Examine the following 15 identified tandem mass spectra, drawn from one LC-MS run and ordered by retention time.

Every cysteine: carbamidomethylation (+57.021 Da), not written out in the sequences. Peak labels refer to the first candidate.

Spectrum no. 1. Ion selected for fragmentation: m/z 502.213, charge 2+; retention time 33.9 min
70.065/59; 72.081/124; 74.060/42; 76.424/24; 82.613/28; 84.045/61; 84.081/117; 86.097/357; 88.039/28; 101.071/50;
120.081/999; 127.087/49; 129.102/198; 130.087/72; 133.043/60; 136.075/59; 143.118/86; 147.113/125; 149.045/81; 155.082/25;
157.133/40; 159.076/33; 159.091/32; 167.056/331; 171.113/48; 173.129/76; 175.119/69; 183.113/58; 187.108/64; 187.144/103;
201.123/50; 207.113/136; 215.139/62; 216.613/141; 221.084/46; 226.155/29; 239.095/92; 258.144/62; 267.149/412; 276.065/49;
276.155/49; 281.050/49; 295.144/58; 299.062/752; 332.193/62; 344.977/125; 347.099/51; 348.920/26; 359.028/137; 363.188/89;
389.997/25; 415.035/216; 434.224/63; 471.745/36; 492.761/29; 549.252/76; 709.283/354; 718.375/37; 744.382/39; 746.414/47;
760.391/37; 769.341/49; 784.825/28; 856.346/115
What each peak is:
- y1, 147.113
- y2, 276.155
- y3, 363.188
- y4, 434.224
- y5, 549.252
- y6, 709.283
- y7, 856.346
- b2, 295.144
- y1-H2O, 129.102
- y1-NH3, 130.087
- y2-H2O, 258.144
- a2, 267.149
- imm(E-H2O), 84.045
- imm(K-NH3), 84.081
- imm(D), 88.039
- imm(F), 120.081
- imm(C(cam)), 133.043
Peptide candidates: {"FFCDASEK": "99%"}

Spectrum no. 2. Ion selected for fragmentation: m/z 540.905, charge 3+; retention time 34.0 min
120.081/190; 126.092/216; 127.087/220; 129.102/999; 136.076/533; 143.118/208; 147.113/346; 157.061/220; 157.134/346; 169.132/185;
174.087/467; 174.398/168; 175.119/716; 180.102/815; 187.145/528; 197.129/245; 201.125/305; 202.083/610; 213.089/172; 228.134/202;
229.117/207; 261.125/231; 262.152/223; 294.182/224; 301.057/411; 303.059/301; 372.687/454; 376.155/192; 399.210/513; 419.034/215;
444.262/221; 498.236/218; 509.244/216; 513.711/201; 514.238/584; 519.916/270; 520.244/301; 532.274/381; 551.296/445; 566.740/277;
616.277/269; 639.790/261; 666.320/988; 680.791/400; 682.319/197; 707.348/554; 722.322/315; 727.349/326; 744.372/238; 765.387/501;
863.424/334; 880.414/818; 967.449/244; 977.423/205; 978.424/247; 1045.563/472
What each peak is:
- y1, 175.119
- y2, 262.152
- y3, 399.210
- y4, 514.238
- y6, 727.349
- y9^2+, 566.740
- y10^2+, 616.277
- y11^2+, 680.791
- b2, 261.125
- b2-CH4SO, 197.129
Peptide candidates: {"LM[Oxidation]EVM[Oxidation]EENVDHSR": "99%"}

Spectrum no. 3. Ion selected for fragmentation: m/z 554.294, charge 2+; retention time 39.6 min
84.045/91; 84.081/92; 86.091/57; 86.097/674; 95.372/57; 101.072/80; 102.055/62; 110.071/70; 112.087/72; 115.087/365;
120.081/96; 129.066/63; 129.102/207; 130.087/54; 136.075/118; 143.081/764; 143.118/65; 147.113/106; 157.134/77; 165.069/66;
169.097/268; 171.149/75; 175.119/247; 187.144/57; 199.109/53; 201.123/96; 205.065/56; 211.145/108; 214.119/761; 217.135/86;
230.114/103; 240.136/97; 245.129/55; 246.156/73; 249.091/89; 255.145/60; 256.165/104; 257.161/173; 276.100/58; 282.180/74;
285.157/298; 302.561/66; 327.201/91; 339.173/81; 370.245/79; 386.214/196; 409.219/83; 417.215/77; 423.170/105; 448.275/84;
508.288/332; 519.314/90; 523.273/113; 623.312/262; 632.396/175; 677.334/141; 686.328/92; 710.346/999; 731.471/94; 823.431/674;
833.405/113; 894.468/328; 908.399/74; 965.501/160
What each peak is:
- y1, 175.119
- y2, 246.156
- y3, 409.219
- y4, 508.288
- y5, 623.312
- y6, 710.346
- y7, 823.431
- y8, 894.468
- y9, 965.501
- b2, 143.081
- b3, 214.119
- b4, 285.157
- a2, 115.087
- a4, 257.161
- int LS, 201.123
- int AAL, 256.165
- int AAAL, 327.201
- imm(L/I), 86.097
- imm(R-NH3), 112.087
- imm(Y), 136.075
Peptide candidates: {"AAAALSDVYAR": "99%"}

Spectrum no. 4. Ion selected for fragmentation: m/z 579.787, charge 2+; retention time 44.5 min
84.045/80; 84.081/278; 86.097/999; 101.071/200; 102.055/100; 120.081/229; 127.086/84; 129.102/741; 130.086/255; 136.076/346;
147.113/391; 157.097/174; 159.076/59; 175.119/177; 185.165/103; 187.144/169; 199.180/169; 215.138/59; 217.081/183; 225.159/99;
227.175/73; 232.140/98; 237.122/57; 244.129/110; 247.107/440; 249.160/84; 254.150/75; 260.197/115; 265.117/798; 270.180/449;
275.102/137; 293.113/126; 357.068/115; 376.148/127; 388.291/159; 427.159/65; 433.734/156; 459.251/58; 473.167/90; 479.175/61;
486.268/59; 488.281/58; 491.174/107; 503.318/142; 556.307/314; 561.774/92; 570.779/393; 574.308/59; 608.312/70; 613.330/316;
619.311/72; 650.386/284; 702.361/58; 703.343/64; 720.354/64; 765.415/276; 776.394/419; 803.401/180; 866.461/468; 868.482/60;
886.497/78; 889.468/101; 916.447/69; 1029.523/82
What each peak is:
- y1, 147.113
- y2, 260.197
- y3, 388.291
- y4, 503.318
- y5, 650.386
- y6, 765.415
- y7, 866.461
- y7^2+, 433.734
- y8, 1029.523
- b2, 293.113
- y1-H2O, 129.102
- y1-NH3, 130.086
- b2-H2O, 275.102
- b3-H2O, 376.148
- b4-H2O, 491.174
- a1, 102.055
- a2, 265.117
- prec-H2O^2+, 570.779
- int TD, 217.081
- int DK, 244.129
- int TDFD, 479.175
- imm(E-H2O), 84.045
- imm(K-NH3), 84.081
- imm(L/I), 86.097
- imm(F), 120.081
- imm(Y), 136.076
Peptide candidates: {"EYTDFDKIK": "99%"}

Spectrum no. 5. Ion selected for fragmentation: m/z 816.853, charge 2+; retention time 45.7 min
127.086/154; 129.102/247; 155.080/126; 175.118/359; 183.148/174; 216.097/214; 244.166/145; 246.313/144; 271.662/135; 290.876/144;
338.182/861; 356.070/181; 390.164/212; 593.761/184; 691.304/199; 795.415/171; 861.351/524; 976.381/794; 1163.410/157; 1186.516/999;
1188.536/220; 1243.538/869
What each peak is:
- y1, 175.118
- y2, 338.182
- y6, 861.351
- y7, 976.381
- y9, 1186.516
- y9^2+, 593.761
- y10, 1243.538
- b4, 390.164
- int GP-CO, 127.086
- int GP, 155.080
- int NT, 216.097
Peptide candidates: {"SSNTGPIDTCFDYR": "90%"}

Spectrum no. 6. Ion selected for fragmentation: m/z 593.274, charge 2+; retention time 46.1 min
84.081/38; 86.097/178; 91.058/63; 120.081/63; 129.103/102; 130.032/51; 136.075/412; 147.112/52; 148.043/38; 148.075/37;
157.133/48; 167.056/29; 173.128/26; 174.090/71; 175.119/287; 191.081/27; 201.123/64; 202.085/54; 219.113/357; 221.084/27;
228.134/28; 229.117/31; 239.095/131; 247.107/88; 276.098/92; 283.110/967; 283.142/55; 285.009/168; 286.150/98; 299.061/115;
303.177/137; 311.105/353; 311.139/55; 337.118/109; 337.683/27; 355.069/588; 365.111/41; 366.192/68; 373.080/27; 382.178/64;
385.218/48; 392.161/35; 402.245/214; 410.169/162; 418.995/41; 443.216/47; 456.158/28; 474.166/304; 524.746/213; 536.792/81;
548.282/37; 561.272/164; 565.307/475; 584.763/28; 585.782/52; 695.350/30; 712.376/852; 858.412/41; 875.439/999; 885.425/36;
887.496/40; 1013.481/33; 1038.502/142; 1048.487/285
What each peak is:
- y1, 175.119
- y2, 303.177
- y3, 402.245
- y4, 565.307
- y5, 712.376
- y6, 875.439
- y7, 1038.502
- b2, 311.105
- b3, 474.166
- y2-NH3, 286.150
- y3-NH3, 385.218
- y4-NH3, 548.282
- y5-NH3, 695.350
- y6-NH3, 858.412
- b2-CH4SO, 247.107
- b3-CH4SO, 410.169
- b3-H2O, 456.158
- a2, 283.110
- prec-CH4SO^2+, 561.272
- prec-NH3^2+, 584.763
- int VQ, 228.134
- int YF-CO, 283.142
- int YF, 311.139
- imm(F), 120.081
- imm(Y), 136.075
Peptide candidates: {"M[Oxidation]YYFYVQR": "99%"}

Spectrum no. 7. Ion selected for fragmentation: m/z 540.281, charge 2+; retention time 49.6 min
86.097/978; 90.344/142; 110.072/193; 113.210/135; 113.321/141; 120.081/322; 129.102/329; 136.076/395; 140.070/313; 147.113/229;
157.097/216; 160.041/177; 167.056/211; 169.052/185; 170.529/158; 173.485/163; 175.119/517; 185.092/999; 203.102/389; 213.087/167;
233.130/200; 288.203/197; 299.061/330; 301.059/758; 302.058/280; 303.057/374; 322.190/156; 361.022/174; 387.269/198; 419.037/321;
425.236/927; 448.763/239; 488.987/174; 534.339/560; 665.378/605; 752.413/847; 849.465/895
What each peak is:
- y1, 175.119
- y2, 288.203
- y3, 387.269
- y4, 534.339
- y5, 665.378
- y6, 752.413
- y7, 849.465
- y7^2+, 425.236
- b2-H2O, 213.087
- a2, 203.102
- int PS-CO, 157.097
- int PS, 185.092
- imm(L/I), 86.097
- imm(F), 120.081
Peptide candidates: {"ETPSMFVLR": "99%"}

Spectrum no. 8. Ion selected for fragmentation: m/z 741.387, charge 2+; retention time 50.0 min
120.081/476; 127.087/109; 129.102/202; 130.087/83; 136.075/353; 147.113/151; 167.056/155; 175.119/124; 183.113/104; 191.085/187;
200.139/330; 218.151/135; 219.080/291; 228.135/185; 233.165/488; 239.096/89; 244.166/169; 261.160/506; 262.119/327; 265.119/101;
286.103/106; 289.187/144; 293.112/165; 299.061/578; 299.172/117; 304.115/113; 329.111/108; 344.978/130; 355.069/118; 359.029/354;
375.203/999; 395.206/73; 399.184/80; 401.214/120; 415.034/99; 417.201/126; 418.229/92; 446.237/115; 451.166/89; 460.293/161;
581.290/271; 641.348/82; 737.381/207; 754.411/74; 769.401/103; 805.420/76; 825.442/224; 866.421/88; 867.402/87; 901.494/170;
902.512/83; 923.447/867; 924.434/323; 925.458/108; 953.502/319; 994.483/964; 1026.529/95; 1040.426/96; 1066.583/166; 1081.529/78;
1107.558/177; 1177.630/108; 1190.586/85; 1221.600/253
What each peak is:
- y1, 147.113
- y2, 218.151
- y3, 289.187
- y4, 418.229
- y5, 581.290
- y7, 737.381
- y8, 866.421
- y9, 923.447
- y10, 994.483
- y11, 1107.558
- y12, 1221.600
- b2, 261.160
- b3, 375.203
- y1-H2O, 129.102
- y1-NH3, 130.087
- y2-H2O, 200.139
- a2, 233.165
- int NI, 228.135
- int FN, 262.119
- int YE-CO, 265.119
- int YE, 293.112
- int NIA, 299.172
- int FNIA, 446.237
- imm(F), 120.081
- imm(Y), 136.075
Peptide candidates: {"IFNIAGEGVYEAAK": "99%"}

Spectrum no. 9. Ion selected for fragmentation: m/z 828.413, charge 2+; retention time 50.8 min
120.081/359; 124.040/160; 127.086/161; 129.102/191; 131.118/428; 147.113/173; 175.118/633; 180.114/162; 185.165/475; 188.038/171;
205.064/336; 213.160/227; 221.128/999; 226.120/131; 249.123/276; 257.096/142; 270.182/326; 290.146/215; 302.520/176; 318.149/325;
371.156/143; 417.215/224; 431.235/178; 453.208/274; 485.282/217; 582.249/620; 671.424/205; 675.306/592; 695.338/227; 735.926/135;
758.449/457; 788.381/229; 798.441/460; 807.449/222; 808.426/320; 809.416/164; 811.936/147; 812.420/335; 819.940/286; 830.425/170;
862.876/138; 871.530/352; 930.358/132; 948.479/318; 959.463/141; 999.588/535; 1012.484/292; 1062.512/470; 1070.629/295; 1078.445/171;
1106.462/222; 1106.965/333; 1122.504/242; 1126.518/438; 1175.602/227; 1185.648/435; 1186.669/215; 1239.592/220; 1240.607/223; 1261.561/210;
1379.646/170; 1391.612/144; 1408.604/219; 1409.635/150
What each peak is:
- y1, 175.118
- y2, 290.146
- y3, 453.208
- y4, 582.249
- y5, 695.338
- y6, 808.426
- y8, 1012.484
- y9, 1126.518
- y10, 1239.592
- b2, 213.160
- b3, 270.182
- b4, 417.215
- y8-CH4SO, 948.479
- y10-CH4SO, 1175.602
- a2, 185.165
- int LGM[Oxidation], 318.149
- int LGM[Oxidation]L, 431.235
Peptide candidates: {"VLGM[Oxidation]LNGM[Oxidation]LIEYDR": "99%"}

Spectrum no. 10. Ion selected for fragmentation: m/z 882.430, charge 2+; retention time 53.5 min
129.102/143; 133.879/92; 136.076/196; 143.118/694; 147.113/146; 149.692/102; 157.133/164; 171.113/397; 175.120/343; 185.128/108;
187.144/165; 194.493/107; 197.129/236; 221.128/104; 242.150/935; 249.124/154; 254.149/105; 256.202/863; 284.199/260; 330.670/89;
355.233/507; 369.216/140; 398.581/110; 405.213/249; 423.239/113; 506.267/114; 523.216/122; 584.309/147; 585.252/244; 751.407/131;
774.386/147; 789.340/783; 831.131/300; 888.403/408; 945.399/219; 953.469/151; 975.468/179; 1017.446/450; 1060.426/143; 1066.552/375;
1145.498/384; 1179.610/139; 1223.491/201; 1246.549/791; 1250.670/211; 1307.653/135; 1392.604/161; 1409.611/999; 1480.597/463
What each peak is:
- y1, 175.120
- y4, 585.252
- y6, 789.340
- y7, 888.403
- y8, 1017.446
- y9, 1145.498
- y10, 1246.549
- y11, 1409.611
- b2, 171.113
- b3, 242.150
- b4, 355.233
- b11, 1179.610
- y11-NH3, 1392.604
- a2, 143.118
- int IA-CO, 157.133
- int IA, 185.128
- imm(Y), 136.076
Peptide candidates: {"GIAIYTQEVGFSCYR": "90%"}

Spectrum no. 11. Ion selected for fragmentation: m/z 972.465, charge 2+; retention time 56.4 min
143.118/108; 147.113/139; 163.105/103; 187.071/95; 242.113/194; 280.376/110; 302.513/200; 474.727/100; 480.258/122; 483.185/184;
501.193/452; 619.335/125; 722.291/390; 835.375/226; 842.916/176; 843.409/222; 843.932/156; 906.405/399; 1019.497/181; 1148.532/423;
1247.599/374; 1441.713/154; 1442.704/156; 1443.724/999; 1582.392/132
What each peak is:
- y6, 722.291
- y7, 835.375
- y8, 906.405
- y9, 1019.497
- y10, 1148.532
- y11, 1247.599
- y13, 1443.724
- y16^2+, 842.916
- b6, 501.193
- b6-H2O, 483.185
- int PGS, 242.113
Peptide candidates: {"SGDPGSPVVEIAISEDESR": "90%"}

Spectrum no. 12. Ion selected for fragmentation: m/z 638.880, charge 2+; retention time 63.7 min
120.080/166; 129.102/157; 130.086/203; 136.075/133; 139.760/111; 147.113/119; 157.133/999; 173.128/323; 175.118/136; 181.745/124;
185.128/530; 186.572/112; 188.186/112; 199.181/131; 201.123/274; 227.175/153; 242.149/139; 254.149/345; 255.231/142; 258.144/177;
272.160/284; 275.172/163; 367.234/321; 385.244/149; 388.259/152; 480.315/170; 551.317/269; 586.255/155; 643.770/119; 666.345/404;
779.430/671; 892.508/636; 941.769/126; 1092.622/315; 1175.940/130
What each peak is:
- y1, 147.113
- y2, 275.172
- y3, 388.259
- y4, 551.317
- y5, 666.345
- y6, 779.430
- y7, 892.508
- y9, 1092.622
- b2, 185.128
- b3, 272.160
- b4, 385.244
- y1-H2O, 129.102
- y1-NH3, 130.086
- y2-NH3, 258.144
- b3-H2O, 254.149
- b4-H2O, 367.234
- b5-H2O, 480.315
- a2, 157.133
- int LS-CO, 173.128
- int IL-CO, 199.181
- int LS, 201.123
- int IL, 227.175
- int LQ, 242.149
- imm(Y), 136.075
Peptide candidates: {"ALSILLDYLQK": "99%"}

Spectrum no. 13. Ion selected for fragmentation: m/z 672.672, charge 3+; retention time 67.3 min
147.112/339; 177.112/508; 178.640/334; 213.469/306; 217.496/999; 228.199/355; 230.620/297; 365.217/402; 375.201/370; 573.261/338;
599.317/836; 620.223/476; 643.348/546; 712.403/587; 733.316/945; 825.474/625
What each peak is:
- y1, 147.112
- y3, 365.217
- y5, 599.317
- y6, 712.403
- b6, 733.316
Peptide candidates: {"TM[Oxidation]QENLIDTELIYAFAK": "90%"}

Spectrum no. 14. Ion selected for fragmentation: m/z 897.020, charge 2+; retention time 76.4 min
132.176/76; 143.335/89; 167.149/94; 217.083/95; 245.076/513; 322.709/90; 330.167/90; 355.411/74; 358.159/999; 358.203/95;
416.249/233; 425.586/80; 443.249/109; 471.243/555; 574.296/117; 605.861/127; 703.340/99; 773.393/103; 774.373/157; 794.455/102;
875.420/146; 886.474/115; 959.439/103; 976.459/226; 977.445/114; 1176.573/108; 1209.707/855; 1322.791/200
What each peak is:
- y4, 416.249
- y7, 773.393
- y8, 886.474
- y11, 1209.707
- y12, 1322.791
- b2, 245.076
- b3, 358.159
- b4, 471.243
- b7, 794.455
- a2, 217.083
- a3, 330.167
- a4, 443.249
Peptide candidates: {"DELIIPLLLDELPTAK": "99%"}

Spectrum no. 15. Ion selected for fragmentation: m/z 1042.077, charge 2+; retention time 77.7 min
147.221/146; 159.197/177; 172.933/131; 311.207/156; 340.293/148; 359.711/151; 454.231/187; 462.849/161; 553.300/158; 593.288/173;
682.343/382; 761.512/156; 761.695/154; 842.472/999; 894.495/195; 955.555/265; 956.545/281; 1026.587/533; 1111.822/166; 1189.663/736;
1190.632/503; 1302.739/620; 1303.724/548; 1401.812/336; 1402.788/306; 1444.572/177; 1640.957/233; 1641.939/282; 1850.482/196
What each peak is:
- y8, 842.472
- y9, 955.555
- y10, 1026.587
- y11, 1189.663
- y12, 1302.739
- y13, 1401.812
- y16, 1640.957
- b7, 682.343
- b9, 894.495
- b6-H2O, 593.288
Peptide candidates: {"EVVDPAAVIYAIPELASLGR": "90%"}

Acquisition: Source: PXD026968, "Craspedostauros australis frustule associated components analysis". Sampled organism(s): Craspedostauros australis. Proteomic characterization of frustule associated components (FACs) from the fouling diatom Craspedostauros australis, to identify the polypeptide (caFAP1) that forms the cell wall coating. Anion-exchange purified FACs were analysed as gel bands, and the whole urea/DTT cell wall extract was analysed in gel pieces. Urea/DTT frustule extract or anion-exchange purified FACs run on 6% SDS-PAGE, bands or gel pieces excised, in-gel trypsin digest; nanoLC C18 (30 or 90 min gradient) on Q Exactive HF, DDA. Sample conditions: material: frustule (cell wall) extract. Protease for the digest: trypsin. MS instrument: Q Exactive HF.